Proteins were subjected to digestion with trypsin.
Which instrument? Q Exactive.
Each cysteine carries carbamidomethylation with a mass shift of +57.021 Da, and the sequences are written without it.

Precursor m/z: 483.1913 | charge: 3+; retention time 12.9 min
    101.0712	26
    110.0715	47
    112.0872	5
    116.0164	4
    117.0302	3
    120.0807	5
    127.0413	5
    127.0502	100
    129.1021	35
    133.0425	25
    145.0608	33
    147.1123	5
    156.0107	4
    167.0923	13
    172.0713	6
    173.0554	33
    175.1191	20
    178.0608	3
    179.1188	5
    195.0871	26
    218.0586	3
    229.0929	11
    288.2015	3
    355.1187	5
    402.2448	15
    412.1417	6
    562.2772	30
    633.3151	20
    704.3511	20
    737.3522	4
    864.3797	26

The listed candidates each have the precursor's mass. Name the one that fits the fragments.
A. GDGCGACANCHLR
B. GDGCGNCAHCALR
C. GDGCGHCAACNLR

GDGCGHCAACNLR, choice C. Matched b and y ions: 3 for A, 3 for B and 8 for C.

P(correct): 99%
Explained peaks:
ion	m/z
H immonium	110.0715
R-NH3 immonium	112.0872
C(cam) immonium	133.0425
a2+	145.0608
int. GH-CO	167.0923
b2+	173.0554
y1+	175.1191
int. GH	195.0871
int. GC	218.0586
y2+	288.2015
int. CGH	355.1187
y3+	402.2448
int. GCGH	412.1417
y4+	562.2772
y5+	633.3151
y6+	704.3511
y7+	864.3797